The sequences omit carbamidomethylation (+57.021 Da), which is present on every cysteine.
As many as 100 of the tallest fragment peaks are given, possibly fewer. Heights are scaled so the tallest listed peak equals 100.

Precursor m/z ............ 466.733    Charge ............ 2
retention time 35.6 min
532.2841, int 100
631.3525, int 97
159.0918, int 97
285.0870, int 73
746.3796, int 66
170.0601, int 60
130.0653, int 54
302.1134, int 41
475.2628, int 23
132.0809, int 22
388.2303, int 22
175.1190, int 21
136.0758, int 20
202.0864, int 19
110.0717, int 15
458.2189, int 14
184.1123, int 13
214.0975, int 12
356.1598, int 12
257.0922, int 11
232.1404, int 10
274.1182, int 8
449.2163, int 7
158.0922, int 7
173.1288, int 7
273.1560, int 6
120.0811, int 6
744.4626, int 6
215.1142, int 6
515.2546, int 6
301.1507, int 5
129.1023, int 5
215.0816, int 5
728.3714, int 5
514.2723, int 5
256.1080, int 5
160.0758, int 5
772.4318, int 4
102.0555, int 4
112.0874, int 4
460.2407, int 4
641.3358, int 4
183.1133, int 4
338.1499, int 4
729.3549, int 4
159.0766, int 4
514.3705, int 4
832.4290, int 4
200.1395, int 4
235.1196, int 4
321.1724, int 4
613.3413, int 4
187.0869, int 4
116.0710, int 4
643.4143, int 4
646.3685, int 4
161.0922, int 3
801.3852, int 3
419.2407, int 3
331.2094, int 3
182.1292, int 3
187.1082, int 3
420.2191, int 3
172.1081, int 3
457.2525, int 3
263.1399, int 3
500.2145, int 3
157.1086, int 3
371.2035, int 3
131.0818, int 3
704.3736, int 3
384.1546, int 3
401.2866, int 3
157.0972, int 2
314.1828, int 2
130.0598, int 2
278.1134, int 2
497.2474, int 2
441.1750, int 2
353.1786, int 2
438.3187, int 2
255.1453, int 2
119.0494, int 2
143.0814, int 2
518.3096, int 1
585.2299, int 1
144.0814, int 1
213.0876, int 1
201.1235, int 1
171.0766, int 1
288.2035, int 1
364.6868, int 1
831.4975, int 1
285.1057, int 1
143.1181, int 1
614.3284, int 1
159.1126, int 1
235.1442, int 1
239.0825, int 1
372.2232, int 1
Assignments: y1 +R 175.1190, y2 +G 232.1404, y3 +V 331.2094, y4 +G 388.2303, y5 +S 475.2628, y6 +G 532.2841, y7 +V 631.3525, y8 +D 746.3796, b2 +WD 302.1134, y1-H2O 157.1086, y1-NH3 158.0922, y2-NH3 215.1142, y3-NH3 314.1828, y4-NH3 371.2035, y5-H2O 457.2525, y6-H2O 514.2723, y6-NH3 515.2546, y7-H2O 613.3413, y7-NH3 614.3284, y8-H2O 728.3714, y8-NH3 729.3549, y8-H2O^2 364.6868, a2 274.1182, precursor-NH3^2 458.2189, VG-CO internal 129.1023, VG internal 157.0972, VGSG internal 301.1507, imm R-NH3 112.0874, imm W 159.0918
Top hit: WDVGSGVGR, probability 99%
Formula: C40H61N13O13
Matched intensity: 53%
Source protein: Laminin subunit alpha-2 (LAMA2, P24043)
Neutral mass: 931.451 Da

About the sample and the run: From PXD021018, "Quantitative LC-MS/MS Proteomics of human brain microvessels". Species of origin: Homo sapiens. Recorded for this sample: material: brain microvessels; extract: tryptic peptides (FASP). The proteins underwent trypsin digestion. Which instrument and fragmentation? Q Exactive HF and HCD.